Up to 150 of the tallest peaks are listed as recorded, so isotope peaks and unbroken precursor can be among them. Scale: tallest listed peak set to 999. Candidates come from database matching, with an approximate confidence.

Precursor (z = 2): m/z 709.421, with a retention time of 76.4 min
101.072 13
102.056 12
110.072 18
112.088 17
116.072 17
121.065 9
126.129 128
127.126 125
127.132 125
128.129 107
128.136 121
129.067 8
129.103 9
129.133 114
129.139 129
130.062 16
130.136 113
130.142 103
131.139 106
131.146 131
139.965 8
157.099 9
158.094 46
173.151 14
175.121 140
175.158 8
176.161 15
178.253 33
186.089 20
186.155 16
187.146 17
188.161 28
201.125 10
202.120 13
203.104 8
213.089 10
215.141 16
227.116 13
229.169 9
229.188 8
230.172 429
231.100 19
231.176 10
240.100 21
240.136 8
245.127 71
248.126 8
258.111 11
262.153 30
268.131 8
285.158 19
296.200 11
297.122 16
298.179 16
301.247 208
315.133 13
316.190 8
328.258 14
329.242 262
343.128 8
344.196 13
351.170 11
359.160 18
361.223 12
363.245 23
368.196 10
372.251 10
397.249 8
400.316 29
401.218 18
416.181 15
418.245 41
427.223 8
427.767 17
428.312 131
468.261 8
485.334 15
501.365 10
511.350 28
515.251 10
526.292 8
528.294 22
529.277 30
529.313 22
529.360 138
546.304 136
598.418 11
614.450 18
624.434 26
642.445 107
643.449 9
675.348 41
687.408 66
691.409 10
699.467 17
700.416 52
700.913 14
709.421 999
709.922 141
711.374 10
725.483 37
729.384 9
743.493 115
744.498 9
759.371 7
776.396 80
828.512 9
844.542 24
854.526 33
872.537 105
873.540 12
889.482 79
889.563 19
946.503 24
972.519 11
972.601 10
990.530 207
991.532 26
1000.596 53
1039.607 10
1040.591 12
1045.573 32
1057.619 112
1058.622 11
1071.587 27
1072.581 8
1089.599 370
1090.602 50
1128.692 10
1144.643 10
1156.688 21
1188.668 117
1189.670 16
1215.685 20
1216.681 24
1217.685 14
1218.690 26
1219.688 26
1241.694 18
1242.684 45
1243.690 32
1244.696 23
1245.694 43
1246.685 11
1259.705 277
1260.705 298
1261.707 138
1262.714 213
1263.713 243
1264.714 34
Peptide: (+229.16)-VVTLTEQGVSR
Reliability: 0.99
Share of listed intensity explained: 73% | Bond coverage: 10 of 10 | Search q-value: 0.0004 | Protein: Protein translocase subunit SecA (secA, Q24MT3) | Stretches of unproven order: none
Assigned peaks:
709.421  prec++
230.172  whole tag
1089.599  y10
329.242  b1
301.247  a1
990.530  y9
709.922  prec++ isotope
175.121  y1
529.360  b3
546.304  y5
428.312  b2
131.146  reporter ion
129.139  reporter ion
126.129  reporter ion
127.126  reporter ion
127.132  reporter ion
128.136  reporter ion
743.493  b5
129.133  reporter ion
130.136  reporter ion
1057.619  b8
128.129  reporter ion
642.445  b4
131.139  reporter ion
872.537  b6
130.142  reporter ion
776.396  y7
889.482  y8
245.127  y2-NH3
1000.596  b7
700.416  prec-H2O++
1090.602  y10 isotope
158.094  y1-NH3
675.348  y6
418.245  y4
725.483  b5-H2O
854.526  b6-H2O
262.153  y2
529.277  y5-NH3
400.316  a2
511.350  b3-H2O
1071.587  y10-H2O
991.532  y9 isotope
624.434  b4-H2O
844.542  a6
528.294  y5-H2O
240.100  int(EQ-H2O)
1156.688  b9
186.089  int(QG)
231.100  int(TE)
285.158  int(QGV)
614.450  a4
401.218  y4-NH3
359.160  int(TEQ)
112.088  imm. R-NH3
187.146  int(TL-CO)
297.122  int(EQG-H2O)
215.141  int(TL)
298.179  int(TLT-H2O)
416.181  int(TEQG)
700.913  prec-H2O++ isotope
101.072  imm. Q
344.196  y3-NH3
315.133  int(EQG)
102.056  imm. E
873.540  b6 isotope
361.223  y3
1040.591  b8-NH3
258.111  int(EQ)
972.519  y9-H2O
1058.622  b8 isotope
213.089  int(TE-H2O)
231.176  whole tag isotope
201.125  int(VT)
1128.692  a9
972.601  a7
501.365  a3
1039.607  b8-H2O
744.498  b5 isotope
643.449  b4 isotope
129.103  int(GV-CO)
157.099  int(GV)
203.104  int(TE-CO)
316.190  int(TLT)
759.371  y7-NH3

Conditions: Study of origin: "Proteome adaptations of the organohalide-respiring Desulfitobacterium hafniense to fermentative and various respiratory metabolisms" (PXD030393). The sample derives from Desulfitobacterium hafniense DCB-2. Experimental condition: strain: DCB-2; material: cells; extract: OFF-Gel peptide fraction; fraction: 04. The sample was digested using trypsin. Mass spectrometer Orbitrap Fusion Lumos, fragmentation HCD.